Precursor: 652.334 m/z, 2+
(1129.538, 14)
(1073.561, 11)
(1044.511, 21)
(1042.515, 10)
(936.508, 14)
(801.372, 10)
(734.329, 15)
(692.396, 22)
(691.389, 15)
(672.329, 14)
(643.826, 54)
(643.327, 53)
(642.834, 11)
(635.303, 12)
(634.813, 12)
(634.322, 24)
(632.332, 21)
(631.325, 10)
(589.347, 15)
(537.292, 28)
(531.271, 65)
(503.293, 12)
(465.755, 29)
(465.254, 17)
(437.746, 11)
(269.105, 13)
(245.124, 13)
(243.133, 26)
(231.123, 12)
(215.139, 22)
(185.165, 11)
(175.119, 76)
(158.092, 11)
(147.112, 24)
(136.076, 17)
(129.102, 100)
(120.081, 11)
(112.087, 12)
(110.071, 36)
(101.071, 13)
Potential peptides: {"LEASRDELQSR": 0.99}
Modified residues: none | Share of listed intensity explained: 49% | Bonds covered: 5 of 10 | Organism: Homo sapiens | Observed mass: 1302.653 Da | Order not fixed by the main ion series: L1-E2, A3-D6, L8-Q9
Ion assignments: 101.071 (imm Q), 112.087 (imm R-NH3), 158.092 (y1-NH3), 175.119 (y1), 215.139 (a2), 243.133 (b2), 245.124 (y2-NH3), 503.293 (y4), 531.271 (y9++), 632.332 (y5), 643.327 (precursor-H2O++), 643.826 (precursor-H2O++ 13C), 672.329 (b6), 801.372 (b7), 1042.515 (b9), 1044.511 (y9-NH3), 1129.538 (b10)

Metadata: Species listed for the study: Homo sapiens and Mus musculus. Cleaved with trypsin. Instrument of acquisition: Q Exactive.